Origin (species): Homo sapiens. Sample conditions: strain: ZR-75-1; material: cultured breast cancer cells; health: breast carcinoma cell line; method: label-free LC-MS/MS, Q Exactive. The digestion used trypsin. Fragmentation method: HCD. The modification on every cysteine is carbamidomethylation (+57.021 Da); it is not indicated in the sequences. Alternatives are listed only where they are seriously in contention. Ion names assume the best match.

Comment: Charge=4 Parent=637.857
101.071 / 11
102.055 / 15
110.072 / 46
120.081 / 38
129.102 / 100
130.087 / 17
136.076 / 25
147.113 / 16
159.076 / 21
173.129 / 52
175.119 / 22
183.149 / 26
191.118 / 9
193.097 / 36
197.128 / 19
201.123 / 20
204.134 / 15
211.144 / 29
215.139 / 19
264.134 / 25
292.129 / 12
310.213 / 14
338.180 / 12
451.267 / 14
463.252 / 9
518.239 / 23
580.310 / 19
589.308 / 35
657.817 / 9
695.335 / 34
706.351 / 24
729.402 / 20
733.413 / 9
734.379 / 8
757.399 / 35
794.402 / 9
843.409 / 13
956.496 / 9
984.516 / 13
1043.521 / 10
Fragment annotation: 147.113 = y_1, 204.134 = y_2, 463.252 = y_5, 706.351 = y_7, 843.409 = y_8, 956.496 = y_9, 1043.521 = y_10, 733.413 = y_14++, 589.308 = b_5, 757.399 = b_7, 129.102 = y_1-H2O, 130.087 = y_1-NH3, 191.118 = a_2, 729.402 = a_7, 310.213 = internal PLV, 338.180 = internal SLH, 451.267 = internal LSLH, 110.072 = imm H, 120.081 = imm F
Possible sequences: {"AFVRDPAPTKPLVLSLHGWTGTGK": "probable"}
Modifications: none
Formula: C118H186N32O31
Monoisotopic mass: 2547.3962 Da
Source protein: Torsin-2A (TOR2A, Q5JU69)
Order not shown by the fragments: A1-D5, P6-A7, P8-K10, P11-L14, G18-W19, T20-T22